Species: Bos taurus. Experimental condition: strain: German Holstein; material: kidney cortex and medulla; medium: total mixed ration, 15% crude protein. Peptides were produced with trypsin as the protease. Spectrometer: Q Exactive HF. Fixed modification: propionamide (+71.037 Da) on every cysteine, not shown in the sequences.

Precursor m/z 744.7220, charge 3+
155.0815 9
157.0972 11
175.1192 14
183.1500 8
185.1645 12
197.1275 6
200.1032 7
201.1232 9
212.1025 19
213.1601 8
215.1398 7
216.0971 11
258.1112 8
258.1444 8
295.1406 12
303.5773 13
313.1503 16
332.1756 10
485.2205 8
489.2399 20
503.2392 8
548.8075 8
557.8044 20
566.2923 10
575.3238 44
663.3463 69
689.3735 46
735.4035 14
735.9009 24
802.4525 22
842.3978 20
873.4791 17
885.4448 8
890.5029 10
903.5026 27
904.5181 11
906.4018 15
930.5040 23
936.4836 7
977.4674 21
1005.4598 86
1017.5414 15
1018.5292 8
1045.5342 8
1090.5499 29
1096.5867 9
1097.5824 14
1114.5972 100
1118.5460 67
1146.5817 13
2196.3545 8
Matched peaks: 175.1192 y1 +R, 575.3238 y5, 689.3735 y6 +N, 802.4525 y7 +L, 903.5026 y8 +T, 1017.5414 y9 +N, 1114.5972 y10 +P, 557.8044 y10(2+), 213.1601 b2 +VI, 842.3978 b7, 1005.4598 b8 +Y, 503.2392 b8(2+), 1118.5460 b9 +I, 1096.5867 y10-18, 1097.5824 y10-17, 548.8075 y10-18(2+), 185.1645 a2, 977.4674 a8, 1090.5499 a9, 197.1275 internal PV, 212.1025 internal PN, 215.1398 internal TL, 216.0971 internal NT, 295.1406 internal PNT-18, 313.1503 internal PNT
Sequences that fit:
1. VIEDRDNYIPNTLNPVFGR: 99%
Modified residues: none; Elemental formula: C99H154N28O31; Monoisotopic mass: 2231.1335 Da; Precursor mass error: +4.8 ppm; Backbone bonds with an ion: 10 of 18; Precursor neutral mass: 2231.144 Da; Residues the ladder does not order: V1-I2, E3-N7, P15-G18